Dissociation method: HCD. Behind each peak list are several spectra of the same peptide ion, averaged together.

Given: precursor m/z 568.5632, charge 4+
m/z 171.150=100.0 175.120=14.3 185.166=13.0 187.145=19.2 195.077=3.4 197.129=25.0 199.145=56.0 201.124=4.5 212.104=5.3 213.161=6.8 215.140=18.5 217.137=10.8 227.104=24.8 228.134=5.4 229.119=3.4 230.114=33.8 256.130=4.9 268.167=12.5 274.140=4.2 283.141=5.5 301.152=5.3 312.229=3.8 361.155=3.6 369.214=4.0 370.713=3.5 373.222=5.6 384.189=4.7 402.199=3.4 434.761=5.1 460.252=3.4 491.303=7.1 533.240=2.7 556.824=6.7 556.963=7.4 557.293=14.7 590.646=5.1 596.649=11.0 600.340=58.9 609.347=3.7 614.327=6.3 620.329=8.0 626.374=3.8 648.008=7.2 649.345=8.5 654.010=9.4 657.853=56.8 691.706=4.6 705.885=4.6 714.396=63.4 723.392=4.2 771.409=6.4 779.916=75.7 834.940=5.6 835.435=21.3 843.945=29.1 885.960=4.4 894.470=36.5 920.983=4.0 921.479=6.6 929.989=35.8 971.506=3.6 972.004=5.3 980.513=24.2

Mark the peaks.
y1 +R (175.120) | y3 +PT (373.222) | y5 +PR (626.374) | y6^2+ +N (370.713) | y7^2+ +K (434.761) | y8^2+ +I (491.303) | y9^2+ +M (556.824) | y10^2+ +S (600.340) | y11^2+ +D (657.853) | y12^2+ +L (714.396) | y13^2+ +M (779.916) | y14^2+ +Q (843.945) | y15^2+ +T (894.470) | y15^3+ (596.649) | y16^2+ +A (929.989) | y16^3+ (620.329) | y17^2+ +T (980.513) | y17^3+ (654.010) | y18^3+ +I (691.706) | b2 +VV (199.145) | b3 +I (312.229) | y5-NH3 (609.347) | y6-NH3 (723.392) | y11-NH3^2+ (649.345) | y12-NH3^2+ (705.885) | y13-NH3^2+ (771.409) | y14-H2O^2+ (834.940) | y14-NH3^2+ (835.435) | y15-NH3^2+ (885.960) | y16-H2O^2+ (920.983) | y16-NH3^2+ (921.479) | y17-H2O^2+ (971.506) | y17-NH3^2+ (972.004) | a2 (171.150) | int(VI-CO) (185.166) | int(IT-CO) (187.145) | int(IT-H2O) (197.129) | int(LD-CO) (201.124) | int(NP) (212.104) | int(VI) (213.161) | int(IT) (215.140) | int(LD) (229.119) | int(TQ) (230.114) | int(TAT-H2O) (256.130) | int(TAT) (274.140) | int(ATQ-H2O) (283.141) | int(ATQ) (301.152) | int(TQM) (361.155) | int(TATQ) (402.199)

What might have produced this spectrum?
VVITATQMLDSMIKNPRPTR
Confidence: very high